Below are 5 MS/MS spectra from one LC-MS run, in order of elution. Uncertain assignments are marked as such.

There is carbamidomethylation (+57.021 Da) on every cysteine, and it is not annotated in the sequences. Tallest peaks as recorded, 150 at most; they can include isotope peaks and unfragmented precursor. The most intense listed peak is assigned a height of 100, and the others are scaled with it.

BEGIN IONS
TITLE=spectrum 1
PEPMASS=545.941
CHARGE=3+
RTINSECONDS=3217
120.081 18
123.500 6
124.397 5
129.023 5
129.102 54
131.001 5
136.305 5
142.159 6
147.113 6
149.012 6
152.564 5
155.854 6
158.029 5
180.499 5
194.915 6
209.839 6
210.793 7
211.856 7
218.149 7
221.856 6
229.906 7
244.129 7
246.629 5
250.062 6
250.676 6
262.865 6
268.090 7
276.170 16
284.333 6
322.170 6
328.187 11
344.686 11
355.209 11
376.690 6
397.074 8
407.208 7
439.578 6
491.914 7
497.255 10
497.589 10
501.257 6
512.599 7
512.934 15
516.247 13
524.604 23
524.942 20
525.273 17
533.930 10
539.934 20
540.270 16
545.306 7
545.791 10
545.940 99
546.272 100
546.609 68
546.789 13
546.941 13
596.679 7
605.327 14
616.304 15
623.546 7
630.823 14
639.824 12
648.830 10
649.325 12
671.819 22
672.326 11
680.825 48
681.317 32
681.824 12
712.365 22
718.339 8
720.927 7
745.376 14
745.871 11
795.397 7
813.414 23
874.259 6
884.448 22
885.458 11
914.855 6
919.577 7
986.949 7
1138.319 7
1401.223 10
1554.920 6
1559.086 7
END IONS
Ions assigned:
mz,ion
546.27,prec^3+i
545.94,prec^3
546.61,prec^3+2i
129.10,y(1)-H2O
680.83,y(11)^2
524.60,prec-CH4SO^3
813.41,y(6)
671.82,y(11)-H2O^2
712.37,y(5)
884.45,y(7)
539.93,prec-H2O^3
524.94,prec-CH4SO^3+i
120.08,immonium F
525.27,prec-CH4SO^3+2i
540.27,prec-H2O^3+i
276.17,b(2)
616.30,y(10)^2
605.33,b(5)
546.94,prec^3+3i
516.25,y(8)^2
885.46,y(7)+i
355.21,y(3)
672.33,y(11)-H2O^2+i
648.83,y(11)-CH4SO^2
407.21,y(6)^2
795.40,y(6)-H2O
218.15,y(2)
147.11,y(1)
376.69,b(6)^2
246.63,b(4)^2
Suggested sequence: FKESLM[Oxidation]ATEK[Succinyl]HAK
Conf.: 99%
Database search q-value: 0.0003
Order taken from the database: F1-K2, E9-K10

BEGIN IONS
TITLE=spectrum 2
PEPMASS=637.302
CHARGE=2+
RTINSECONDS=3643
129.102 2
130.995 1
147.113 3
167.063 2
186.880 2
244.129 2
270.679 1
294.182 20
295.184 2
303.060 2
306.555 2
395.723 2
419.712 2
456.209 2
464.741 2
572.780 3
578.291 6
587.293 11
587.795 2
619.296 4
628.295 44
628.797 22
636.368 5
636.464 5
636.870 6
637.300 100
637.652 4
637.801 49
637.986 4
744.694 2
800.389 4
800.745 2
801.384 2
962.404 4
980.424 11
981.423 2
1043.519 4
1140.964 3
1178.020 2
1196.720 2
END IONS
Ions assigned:
mz,ion
637.30,prec^2
637.80,prec^2+i
628.30,prec-H2O^2
628.80,prec-H2O^2+i
294.18,y(2)
980.42,b(7)
800.39,y(5)
962.40,b(7)-H2O
147.11,y(1)
572.78,y(8)^2
456.21,b(4)-H2O
981.42,b(7)+i
129.10,y(1)-H2O
295.18,y(2)+i
464.74,y(6)^2
244.13,int(DK)
Suggested sequence: ETDKYK[Succinyl]DFK
Conf.: 99%
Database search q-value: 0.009
Order taken from the database: T2-D3, Y5-D7

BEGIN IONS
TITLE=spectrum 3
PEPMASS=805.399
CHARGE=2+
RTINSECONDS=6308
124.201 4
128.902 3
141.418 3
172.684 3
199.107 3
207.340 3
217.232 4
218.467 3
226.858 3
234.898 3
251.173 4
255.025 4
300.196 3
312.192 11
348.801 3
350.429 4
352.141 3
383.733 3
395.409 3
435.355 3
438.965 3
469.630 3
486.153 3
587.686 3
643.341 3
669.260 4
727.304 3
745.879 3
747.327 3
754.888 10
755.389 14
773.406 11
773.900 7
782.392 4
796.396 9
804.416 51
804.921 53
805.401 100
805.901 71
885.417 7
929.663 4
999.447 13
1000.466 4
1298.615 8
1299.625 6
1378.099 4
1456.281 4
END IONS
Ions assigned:
mz,ion
805.40,prec^2
805.90,prec^2+i
755.39,y(12)^2+i
999.45,y(8)
312.19,b(3)
773.41,prec-CH4SO^2
754.89,y(12)^2
796.40,prec-H2O^2
1298.62,y(10)
885.42,y(7)
1299.63,y(10)+i
745.88,y(12)-H2O^2
199.11,b(2)
Suggested sequence: TPLAK[Succinyl]NDFM[Oxidation]TSLR
Conf.: 90%
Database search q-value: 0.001
Order taken from the database: A4-K5, D7-R13

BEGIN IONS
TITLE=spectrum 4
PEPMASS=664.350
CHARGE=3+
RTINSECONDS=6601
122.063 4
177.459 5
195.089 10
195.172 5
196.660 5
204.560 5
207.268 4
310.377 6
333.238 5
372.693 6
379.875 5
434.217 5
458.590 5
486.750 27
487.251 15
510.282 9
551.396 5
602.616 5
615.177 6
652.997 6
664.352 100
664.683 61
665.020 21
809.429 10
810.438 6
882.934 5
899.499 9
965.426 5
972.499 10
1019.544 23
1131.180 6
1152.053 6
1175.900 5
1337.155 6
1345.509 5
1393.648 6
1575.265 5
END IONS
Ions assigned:
mz,ion
664.35,prec^3
664.68,prec^3+i
486.75,b(8)^2
1019.54,y(10)
665.02,prec^3+2i
487.25,b(8)^2+i
809.43,y(8)
195.09,b(2)
972.50,b(8)
510.28,y(10)^2
810.44,y(8)+i
372.69,b(6)^2
Suggested sequence: GHLK[Succinyl]AHIDPLGISFGSNK
Conf.: 60%
Close rivals: none of these - 40%

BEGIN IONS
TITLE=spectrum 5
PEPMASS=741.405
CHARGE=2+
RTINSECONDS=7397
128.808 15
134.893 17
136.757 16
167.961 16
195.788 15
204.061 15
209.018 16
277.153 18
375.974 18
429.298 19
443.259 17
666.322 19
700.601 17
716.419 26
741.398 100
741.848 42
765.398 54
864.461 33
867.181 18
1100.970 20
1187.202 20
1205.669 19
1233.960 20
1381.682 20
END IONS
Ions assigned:
mz,ion
765.40,y(7)
864.46,y(8)
666.32,y(6)
1205.67,y(10)
277.15,b(2)
Suggested sequence: YLLK[Succinyl]VVGFETGR
Conf.: 90%
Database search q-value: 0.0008
Order taken from the database: Y1-L2, L3-K4, G7-R12

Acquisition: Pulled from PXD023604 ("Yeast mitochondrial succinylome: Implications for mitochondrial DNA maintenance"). Taxonomy: Saccharomyces cerevisiae. Sample details: material: mitochondria (mitoplasts); genotype: wild type; extract: anti-succinyllysine enrichment. The proteins had been digested by trypsin. Instrument and fragmentation method: LTQ Orbitrap Elite, HCD.